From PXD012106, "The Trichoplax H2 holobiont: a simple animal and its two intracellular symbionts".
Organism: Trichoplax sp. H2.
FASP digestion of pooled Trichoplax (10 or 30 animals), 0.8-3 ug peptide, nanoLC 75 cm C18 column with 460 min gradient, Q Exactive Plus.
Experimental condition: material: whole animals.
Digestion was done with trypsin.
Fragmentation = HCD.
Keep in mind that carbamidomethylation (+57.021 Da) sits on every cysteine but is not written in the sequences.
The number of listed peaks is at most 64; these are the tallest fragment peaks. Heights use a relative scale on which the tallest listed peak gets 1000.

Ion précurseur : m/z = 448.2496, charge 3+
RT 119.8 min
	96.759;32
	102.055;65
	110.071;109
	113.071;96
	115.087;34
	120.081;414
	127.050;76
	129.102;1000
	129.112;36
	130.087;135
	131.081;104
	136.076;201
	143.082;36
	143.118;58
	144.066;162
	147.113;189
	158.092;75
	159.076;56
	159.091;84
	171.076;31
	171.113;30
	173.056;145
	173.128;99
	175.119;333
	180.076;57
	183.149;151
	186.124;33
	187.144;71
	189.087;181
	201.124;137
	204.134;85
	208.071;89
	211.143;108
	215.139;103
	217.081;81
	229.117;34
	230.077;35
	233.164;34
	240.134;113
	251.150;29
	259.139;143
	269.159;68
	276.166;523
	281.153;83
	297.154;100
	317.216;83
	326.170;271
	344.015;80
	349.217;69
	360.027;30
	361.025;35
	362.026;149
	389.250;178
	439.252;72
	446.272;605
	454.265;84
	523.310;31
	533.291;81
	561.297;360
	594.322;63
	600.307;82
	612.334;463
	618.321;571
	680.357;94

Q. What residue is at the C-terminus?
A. Arginine, written R.

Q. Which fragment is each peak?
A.
mz,ion
175.119,y1
276.166,y2
389.250,y3
446.272,y4
561.297,y5
281.153,y5 2+
618.321,y6
159.076,b2
612.334,b6
158.092,y1-NH3
259.139,y2-NH3
186.124,y3-H2O 2+
600.307,y6-H2O
269.159,b3-H2O
594.322,b6-H2O
131.081,a2
143.118,int LG-CO
171.113,int LG
173.056,int GN(deam)
183.149,int PL-CO
187.144,int IT-CO
201.124,int LD-CO
211.143,int PL
215.139,int IT
229.117,int LD
230.077,int GN(deam)G
326.170,int PLD
439.252,int PLDL
454.265,int KPLD
129.112,imm R

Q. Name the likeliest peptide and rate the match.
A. GTKPLDLGN(deam)GITR - 99%

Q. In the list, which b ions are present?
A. b2 and b6.

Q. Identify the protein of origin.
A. Fumarylacetoacetase (TRIADDRAFT_49733, B3RHY9, Trichoplax adhaerens), residues 366 to 378.

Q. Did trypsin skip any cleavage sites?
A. Missed sites: 0.

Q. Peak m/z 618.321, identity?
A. m/z 618.321 = y6; the last 6 residues (GNGITR), charge 1+.